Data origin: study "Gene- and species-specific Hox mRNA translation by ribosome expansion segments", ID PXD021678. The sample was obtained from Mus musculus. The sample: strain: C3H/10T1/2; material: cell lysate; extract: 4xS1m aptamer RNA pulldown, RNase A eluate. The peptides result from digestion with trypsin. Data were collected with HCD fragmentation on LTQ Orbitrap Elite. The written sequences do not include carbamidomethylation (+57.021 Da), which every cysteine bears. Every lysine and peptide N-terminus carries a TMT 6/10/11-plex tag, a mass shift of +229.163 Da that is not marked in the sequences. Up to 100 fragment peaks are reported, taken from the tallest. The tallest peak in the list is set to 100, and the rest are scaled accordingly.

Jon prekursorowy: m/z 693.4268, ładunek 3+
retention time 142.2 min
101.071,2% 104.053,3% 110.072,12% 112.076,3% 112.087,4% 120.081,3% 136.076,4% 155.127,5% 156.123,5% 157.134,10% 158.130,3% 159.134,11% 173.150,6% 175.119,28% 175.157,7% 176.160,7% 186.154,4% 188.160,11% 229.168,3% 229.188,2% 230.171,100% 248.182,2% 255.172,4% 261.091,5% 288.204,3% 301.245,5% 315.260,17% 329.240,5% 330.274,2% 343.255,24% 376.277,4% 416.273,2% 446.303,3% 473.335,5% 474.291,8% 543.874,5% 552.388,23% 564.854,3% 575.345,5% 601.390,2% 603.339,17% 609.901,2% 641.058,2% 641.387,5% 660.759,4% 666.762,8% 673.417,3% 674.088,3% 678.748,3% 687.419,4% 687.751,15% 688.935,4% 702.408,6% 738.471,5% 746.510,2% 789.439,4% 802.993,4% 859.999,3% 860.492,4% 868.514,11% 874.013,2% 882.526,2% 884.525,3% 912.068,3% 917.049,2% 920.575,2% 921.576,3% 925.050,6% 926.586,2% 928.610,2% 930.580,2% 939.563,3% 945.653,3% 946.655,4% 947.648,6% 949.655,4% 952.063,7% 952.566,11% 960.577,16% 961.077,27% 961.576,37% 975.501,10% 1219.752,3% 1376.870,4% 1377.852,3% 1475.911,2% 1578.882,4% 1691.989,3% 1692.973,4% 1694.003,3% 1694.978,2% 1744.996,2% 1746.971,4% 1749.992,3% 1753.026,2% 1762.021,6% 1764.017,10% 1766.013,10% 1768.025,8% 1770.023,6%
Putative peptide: LMEVSADKTKIR - confident, 99%
Mods: only the fixed ones
Formula: C83[13C]12H167N20[15N]3O25S
Mass error: +2.3 ppm
Bond coverage: 10 of 11
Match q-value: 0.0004
Source protein: Lupus La protein homolog (Ssb, P32067)
Protein's organism: Mus musculus
Observed mass: 2077.259 Da
Peak labels: 230.171 = intact tag; 175.119 = y1; 343.255 = b1; 552.388 = y5(2+); 315.260 = a1; 603.339 = b3; 687.751 = parent-NH3(3+); 868.514 = y11(2+); 975.501 = b7; 474.291 = b2; 702.408 = b4; 543.874 = y5-NH3(2+); 738.471 = y9(2+); 575.345 = a3; 802.993 = y10(2+); 1376.870 = y8; 789.439 = b5; 688.935 = y8(2+); 112.087 = Imm-R-NH3; 687.419 = parent-H2O(3+); 104.053 = Imm-M; 288.204 = y2; 859.999 = y11-NH3(2+); 446.303 = a2; 601.390 = y6-NH3(2+); 609.901 = y6(2+); 746.510 = y4